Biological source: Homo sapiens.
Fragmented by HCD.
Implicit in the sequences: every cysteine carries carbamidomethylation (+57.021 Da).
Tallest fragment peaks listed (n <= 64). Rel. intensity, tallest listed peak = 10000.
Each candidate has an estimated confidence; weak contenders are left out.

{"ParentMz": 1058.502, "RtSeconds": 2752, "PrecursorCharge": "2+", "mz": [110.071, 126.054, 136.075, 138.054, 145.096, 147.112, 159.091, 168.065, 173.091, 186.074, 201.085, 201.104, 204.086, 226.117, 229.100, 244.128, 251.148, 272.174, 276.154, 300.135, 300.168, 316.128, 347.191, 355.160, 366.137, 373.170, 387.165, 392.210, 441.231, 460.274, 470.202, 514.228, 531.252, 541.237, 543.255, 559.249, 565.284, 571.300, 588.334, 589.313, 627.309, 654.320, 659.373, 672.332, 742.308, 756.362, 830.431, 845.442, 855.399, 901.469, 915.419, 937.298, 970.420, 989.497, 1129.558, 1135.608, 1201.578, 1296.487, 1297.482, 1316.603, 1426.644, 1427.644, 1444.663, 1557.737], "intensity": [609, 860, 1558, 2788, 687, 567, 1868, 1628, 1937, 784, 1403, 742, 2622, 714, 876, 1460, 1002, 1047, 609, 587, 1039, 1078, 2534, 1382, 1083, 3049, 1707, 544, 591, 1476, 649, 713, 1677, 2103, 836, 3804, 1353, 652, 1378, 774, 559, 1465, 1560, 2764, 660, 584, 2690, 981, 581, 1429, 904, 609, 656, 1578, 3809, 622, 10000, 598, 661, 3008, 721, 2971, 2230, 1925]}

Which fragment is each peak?
y1 +K	147.112
y2 +E	276.154
y3 +A	347.191
y4 +I	460.274
y5 +Q	588.334
y6 +A	659.373
y7 +W	845.442
y9 +GS	989.497
y11 +PD	1201.578
y12 +D	1316.603
y13 +Q	1444.663
y14 +I	1557.737
b2 +TA	173.091
b3 +A	244.128
b4 +E	373.170
b5 +W	559.249
b6 +I	672.332
b8 +QD	915.419
y13-H2O	1426.644
y13-NH3	1427.644
b3-H2O	226.117
b4-H2O	355.160
b5-H2O	541.237
b6-H2O	654.320
a2	145.096
a5	531.252
internal AE	201.085
internal WI-CO	272.174
internal WI	300.168
internal EW	316.128
internal AEW	387.165
internal WIQD	543.255
Imm-W	159.091

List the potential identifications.
TAAEWIQDPDGSWAQIAEK 99%

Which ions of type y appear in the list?
y1, y2, y3, y4, y5, y6, y7, y9, y11, y12, y13 and y14.

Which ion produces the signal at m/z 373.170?
The signal at m/z 373.170 corresponds to b4, namely the first 4 residues (TAAE), charge 1+.

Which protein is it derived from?
Immunoglobulin superfamily member 8 (IGSF8, Q969P0), residues 271 to 289.